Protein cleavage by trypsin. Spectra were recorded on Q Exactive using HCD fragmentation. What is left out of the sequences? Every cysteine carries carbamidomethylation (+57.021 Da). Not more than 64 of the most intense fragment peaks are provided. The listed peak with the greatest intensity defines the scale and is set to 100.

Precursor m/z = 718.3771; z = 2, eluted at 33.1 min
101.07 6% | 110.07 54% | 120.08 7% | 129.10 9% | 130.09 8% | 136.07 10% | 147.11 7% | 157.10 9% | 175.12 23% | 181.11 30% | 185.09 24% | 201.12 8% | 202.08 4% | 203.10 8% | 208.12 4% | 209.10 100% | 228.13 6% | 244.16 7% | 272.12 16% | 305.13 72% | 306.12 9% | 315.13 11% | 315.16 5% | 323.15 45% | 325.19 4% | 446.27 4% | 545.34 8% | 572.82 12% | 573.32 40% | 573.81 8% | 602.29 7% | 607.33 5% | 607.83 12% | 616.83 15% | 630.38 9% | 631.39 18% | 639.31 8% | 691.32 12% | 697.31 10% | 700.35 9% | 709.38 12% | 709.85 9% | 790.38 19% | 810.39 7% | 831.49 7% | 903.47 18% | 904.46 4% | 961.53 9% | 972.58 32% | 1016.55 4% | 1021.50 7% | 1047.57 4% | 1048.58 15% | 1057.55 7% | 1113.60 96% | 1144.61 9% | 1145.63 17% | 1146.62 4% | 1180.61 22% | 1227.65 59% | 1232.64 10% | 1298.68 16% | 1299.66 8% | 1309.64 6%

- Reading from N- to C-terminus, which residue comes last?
  R, that is, arginine.

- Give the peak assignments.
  {"110.07": "imm H", "175.12": "y1", "181.11": "a2", "209.10": "b2", "305.13": "b3-H2O", "306.12": "b3-NH3", "315.16": "internal-VSAG", "323.15": "b3", "325.19": "internal-NPI", "573.81": "b11(2+)", "691.32": "y6", "709.38": "precursor-H2O(2+)", "709.85": "precursor-NH3(2+)", "790.38": "y7", "903.47": "y8", "1016.55": "y9", "1113.60": "y10", "1146.62": "b11", "1227.65": "y11", "1298.68": "y12"}

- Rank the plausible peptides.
  HANPIIVSAGWDR (0.99)

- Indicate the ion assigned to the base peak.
  m/z 209.10 = b2; the first 2 residues (HA), charge 1+.

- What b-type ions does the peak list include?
  b2, b3 and b11.